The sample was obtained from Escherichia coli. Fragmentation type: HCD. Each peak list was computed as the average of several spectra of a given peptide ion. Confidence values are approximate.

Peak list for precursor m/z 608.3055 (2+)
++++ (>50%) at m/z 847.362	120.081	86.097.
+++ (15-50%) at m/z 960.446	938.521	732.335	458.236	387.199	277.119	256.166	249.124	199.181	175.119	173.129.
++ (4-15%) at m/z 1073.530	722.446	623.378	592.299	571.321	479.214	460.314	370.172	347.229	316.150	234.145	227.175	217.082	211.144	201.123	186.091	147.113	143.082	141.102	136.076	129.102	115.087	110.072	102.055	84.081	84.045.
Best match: AALIDC(cm)LAPDR
Confidence in the match: 99%
Modified residues: carboxymethylation on C6; Theoretical neutral mass: 1214.5965 Da; Explained intensity: 53%; Cleavages seen: 8 of 10
Fragment annotation:
86.10 imm(L/I)
115.09 a2
143.08 b2
175.12 y1
199.18 LI-28 internal
227.18 LI internal
256.17 b3
370.17 y3-17
387.20 y3
458.24 y4
571.32 y5
732.34 y6
847.36 y7
960.45 y8
1073.53 y9